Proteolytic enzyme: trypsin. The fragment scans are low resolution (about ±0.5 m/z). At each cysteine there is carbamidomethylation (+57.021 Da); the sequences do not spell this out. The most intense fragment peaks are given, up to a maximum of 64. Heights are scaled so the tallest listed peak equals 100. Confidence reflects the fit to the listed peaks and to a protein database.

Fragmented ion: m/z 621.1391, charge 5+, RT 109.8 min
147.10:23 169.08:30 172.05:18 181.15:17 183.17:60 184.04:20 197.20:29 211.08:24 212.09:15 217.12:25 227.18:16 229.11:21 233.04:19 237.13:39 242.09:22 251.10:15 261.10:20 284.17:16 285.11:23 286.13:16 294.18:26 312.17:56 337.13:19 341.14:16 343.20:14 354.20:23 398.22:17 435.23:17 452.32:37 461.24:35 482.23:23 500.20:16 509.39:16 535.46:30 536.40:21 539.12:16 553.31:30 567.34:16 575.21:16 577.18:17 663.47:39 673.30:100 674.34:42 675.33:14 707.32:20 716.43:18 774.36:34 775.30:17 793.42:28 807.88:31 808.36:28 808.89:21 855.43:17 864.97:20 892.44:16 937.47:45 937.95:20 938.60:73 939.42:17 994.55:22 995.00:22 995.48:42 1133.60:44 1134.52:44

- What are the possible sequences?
  KIPITYNNGILFIHTDKPVYTPDQSVK
Match confidence: secure, 99%

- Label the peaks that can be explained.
  y1	147.10
y4	461.24
y6	673.30
y6++	337.13
y7	774.36
y8	937.47
y10	1133.60
y10++	567.34
y14++	807.88
y16++	937.95
y17++	994.55
y17+++	663.47
b2	242.09
b4	452.32
b5	553.31
b6	716.43
y2-NH3	229.11
b4-NH3	435.23
y6 13C	674.34
y7 13C	775.30

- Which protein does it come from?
  Complement C5 (C5, P06684), residues 116 to 142; the same sequence is also encoded elsewhere (other genes: 1).

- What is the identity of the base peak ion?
  m/z 673.30 is labelled y6, which refers to the last 6 residues (PDQSVK), charge 1+.

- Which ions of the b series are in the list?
  b2, b4, b5 and b6.